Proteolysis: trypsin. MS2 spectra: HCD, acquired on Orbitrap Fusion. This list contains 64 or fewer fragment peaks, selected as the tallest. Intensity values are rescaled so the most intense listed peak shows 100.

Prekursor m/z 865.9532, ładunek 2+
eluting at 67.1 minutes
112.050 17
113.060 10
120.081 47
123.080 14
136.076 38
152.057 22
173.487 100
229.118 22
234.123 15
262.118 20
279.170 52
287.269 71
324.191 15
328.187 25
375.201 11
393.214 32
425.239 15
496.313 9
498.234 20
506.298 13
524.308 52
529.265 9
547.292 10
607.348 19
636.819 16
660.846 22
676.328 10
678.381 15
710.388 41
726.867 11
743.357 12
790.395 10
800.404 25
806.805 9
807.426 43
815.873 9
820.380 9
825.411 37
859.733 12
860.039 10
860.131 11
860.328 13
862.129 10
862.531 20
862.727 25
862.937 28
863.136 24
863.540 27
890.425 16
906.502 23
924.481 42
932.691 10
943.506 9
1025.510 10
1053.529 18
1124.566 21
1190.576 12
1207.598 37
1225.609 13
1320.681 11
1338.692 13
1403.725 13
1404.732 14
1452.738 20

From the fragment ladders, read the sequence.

The precursor ion at m/z 865.9532 carries charge 2+, so its neutral mass is 1729.892 Da.

Here is the y series, read from the C-terminus and starting from water plus a proton (19.018):
y2 279.170: +260.152 = perhaps F + L/I (order unknown)
y3 393.214: +114.044 = N
y4 506.298: +113.084 = L/I
y5 607.348: +101.050 = T
y6 678.381: +71.033 = A
y7 807.426: +129.045 = E
y8 906.502: +99.076 = V
y10 1207.598: +301.096 = perhaps D + W (order unknown)
y12 1403.725: +196.127 = perhaps P + V (order unknown)
Taking the last y ion from MH+ leaves 327.17 = a gap (residues unknown)

For the b series, read from the N-terminus and start from a proton (1.007):
b2 229.118: +228.111 = perhaps D + L/I, or E + V, or M + P (order unknown)
b3 328.187: +99.069 = V
b4 425.239: +97.052 = P
b5 524.308: +99.069 = V
b6 710.388: +186.080 = W
b7 825.411: +115.023 = D
b8 924.481: +99.070 = V
b9 1053.529: +129.048 = E
b10 1124.566: +71.037 = A
b11 1225.609: +101.043 = T
b12 1338.692: +113.083 = L/I
b13 1452.738: +114.046 = N
Beyond the last b ion, up to the whole peptide (MH+, less water): 260.15 = perhaps F + L/I (order unknown)

These steps get as far as <228.111>VPVWDVEATLN<260.152>, leaving the gaps open. Read L as L or I.

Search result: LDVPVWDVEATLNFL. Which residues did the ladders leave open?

228.111: LD, 228.111 by calculation
260.152: FL, 260.152 by calculation
Peptide mass: 1729.893 Da (calculated).

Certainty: secure, 99%
Labelled peaks:
mz,ion
120.08,F immonium
229.12,b2+
234.12,NF-CO internal
262.12,NF internal
279.17,y2+
328.19,b3+
375.20,y3-H2O+
393.21,y3+
425.24,b4+
496.31,a5+
498.23,PVWD internal
506.30,y4+
524.31,b5+
607.35,y5+
678.38,y6+
710.39,b6+
790.40,y7-NH3+
807.43,y7+
825.41,b7+
906.50,y8+
924.48,b8+
1053.53,b9+
1124.57,b10+
1190.58,y10-NH3+
1207.60,y10+
1225.61,b11+
1320.68,b12-H2O+
1338.69,b12+
1403.73,y12+
1404.73,y12+ iso1
1452.74,b13+